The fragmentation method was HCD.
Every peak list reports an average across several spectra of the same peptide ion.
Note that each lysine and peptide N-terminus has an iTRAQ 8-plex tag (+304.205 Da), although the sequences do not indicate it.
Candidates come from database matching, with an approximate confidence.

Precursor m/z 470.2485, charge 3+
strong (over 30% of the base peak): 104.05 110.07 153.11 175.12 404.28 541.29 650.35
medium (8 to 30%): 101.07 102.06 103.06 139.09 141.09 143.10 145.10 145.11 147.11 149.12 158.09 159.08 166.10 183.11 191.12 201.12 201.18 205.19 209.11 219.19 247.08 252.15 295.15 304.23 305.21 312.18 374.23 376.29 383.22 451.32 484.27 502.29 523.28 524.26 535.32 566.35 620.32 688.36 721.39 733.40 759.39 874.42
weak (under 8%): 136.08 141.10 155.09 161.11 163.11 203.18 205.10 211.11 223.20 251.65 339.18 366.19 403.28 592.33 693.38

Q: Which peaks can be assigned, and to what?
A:
y1: 175.12
y2: 312.18
y3: 383.22
y4: 484.27
y5: 541.29
y6: 688.36
y7: 759.39
y8: 874.42
b1: 404.28
b2: 535.32
b3: 650.35
b4: 721.39
y1-NH3: 158.09
y2-NH3: 295.15
y3-NH3: 366.19
y5-H2O: 523.28
y5-NH3: 524.26
a1: 376.29
internal-GT: 159.08
internal-FG: 205.10
internal-AH: 209.11
internal-MD: 247.08
imm. M: 104.05
imm. H: 110.07
whole tag: 305.21

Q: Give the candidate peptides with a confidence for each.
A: VMDAFGTAHR (99%)